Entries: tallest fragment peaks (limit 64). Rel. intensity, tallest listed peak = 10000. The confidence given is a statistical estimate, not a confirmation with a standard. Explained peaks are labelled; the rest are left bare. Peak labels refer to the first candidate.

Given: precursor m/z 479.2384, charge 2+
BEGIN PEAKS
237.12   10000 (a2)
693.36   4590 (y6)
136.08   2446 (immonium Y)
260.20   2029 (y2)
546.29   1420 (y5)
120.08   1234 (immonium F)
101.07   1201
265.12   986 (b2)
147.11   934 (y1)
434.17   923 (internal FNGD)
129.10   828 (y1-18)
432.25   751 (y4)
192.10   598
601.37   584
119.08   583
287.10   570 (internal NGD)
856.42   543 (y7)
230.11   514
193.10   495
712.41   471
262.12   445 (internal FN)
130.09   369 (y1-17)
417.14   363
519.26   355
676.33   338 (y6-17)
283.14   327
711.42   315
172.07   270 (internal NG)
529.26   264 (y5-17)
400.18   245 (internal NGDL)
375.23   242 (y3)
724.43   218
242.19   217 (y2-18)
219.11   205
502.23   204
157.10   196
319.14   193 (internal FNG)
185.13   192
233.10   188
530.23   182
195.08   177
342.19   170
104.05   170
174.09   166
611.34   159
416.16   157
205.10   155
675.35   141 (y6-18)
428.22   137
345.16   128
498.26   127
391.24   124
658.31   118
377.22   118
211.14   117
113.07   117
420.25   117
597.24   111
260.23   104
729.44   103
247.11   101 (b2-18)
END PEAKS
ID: TYFNGDLK 0.99
Mods: none | Chemical formula: C44H64N10O14 | Precursor error: +2.0 ppm | Explained intensity: 75% | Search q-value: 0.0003 | Protein match: MAP7 domain-containing protein 3 (MAP7D3, Q8IWC1) | Protein positions: 804-811 | Neutral mass: 956.462 Da

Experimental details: The sample derives from Homo sapiens. Sample conditions: strain: HAP1; material: cells; dose: 5 µM; time: 4 hours; extract: diGly (ubiquitin remnant) peptide enrichment. Enzymatic digestion was performed using trypsin. For these measurements the instrument was Q Exactive Plus and fragmentation was done by HCD.